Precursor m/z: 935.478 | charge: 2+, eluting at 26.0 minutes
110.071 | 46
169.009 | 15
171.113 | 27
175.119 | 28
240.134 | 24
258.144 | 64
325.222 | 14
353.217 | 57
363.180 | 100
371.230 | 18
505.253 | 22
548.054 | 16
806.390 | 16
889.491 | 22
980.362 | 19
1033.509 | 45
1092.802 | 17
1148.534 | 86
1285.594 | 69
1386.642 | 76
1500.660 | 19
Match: GLSILTHDVQSQLN[Deamidated]MGR - 0.95; alternatively GLSILTHDVQSQ[Deamidated]LNMGR - 0.05
Too few site-determining ions to place the modification firmly.
Mods: deamidation on N14 | Chemical formula: C78H132N24O27S | Intensity explained: 80% | Source protein: Talin rod domain-containing protein 1 (TLNRD1, Q9H1K6) | Taxon: Homo sapiens
Fragment annotation for the leading candidate:
mz,ion
175.119,y1
363.180,y3
1033.509,y9
1148.534,y10
1285.594,y11
1386.642,y12
171.113,b2
258.144,b3
371.230,b4
240.134,b3-H2O
353.217,b4-H2O
110.071,immonium H

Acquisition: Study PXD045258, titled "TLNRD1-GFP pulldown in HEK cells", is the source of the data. The sample material stems from Homo sapiens. Proteolytic enzyme: trypsin. Note that the data were acquired on Orbitrap Fusion Lumos with HCD fragmentation.